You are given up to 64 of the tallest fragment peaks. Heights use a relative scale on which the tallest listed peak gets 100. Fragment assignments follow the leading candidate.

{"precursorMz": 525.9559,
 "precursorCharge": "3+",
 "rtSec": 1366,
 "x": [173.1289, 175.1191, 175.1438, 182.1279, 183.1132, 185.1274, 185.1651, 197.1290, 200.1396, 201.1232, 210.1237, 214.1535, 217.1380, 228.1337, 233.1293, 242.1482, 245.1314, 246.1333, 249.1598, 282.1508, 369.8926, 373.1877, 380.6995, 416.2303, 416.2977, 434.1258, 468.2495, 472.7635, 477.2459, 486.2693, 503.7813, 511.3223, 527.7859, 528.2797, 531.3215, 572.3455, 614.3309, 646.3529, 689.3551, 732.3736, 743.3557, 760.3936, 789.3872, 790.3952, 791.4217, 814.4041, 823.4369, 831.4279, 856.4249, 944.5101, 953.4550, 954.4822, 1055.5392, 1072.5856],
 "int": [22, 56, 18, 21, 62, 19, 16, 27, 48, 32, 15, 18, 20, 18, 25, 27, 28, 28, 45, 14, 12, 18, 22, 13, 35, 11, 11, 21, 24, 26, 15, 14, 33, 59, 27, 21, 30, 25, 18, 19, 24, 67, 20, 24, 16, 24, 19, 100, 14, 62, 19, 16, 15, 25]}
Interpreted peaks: 175.12: y1 +R, 416.30: y3 +KI, 531.32: y4 +D, 646.35: y5 +D, 760.39: y6 +N, 380.70: y6^2+, 831.43: y7 +A, 944.51: y8 +L, 472.76: y8^2+, 1072.59: y9 +Q, 228.13: b2 +QV, 743.36: y6-17, 814.40: y7-17, 1055.54: y9-17, 527.79: y9-18^2+, 528.28: y9-17^2+, 210.12: b2-18, 373.19: b3-18, 486.27: b4-18, 614.33: b5-18, 200.14: a2, 185.13: internal-LA, 214.15: internal-IQ-28, 242.15: internal-IQ
Sequences that fit:
* QVYIQLANDDKIR (0.99)
Mods: none
Chemical formula: C69H114N20O22
Precursor mass error: +2.7 ppm
Explained intensity: 56%
Observed mass: 1574.846 Da

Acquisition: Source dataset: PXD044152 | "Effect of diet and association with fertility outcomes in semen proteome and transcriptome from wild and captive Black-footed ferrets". Source species: Mustela nigripes. Experimental condition: material: semen (pooled by diet group); method: C18 nanoLC 60 min, Orbitrap Exploris 480, data-dependent acquisition. The protein sample was treated with trypsin for digestion.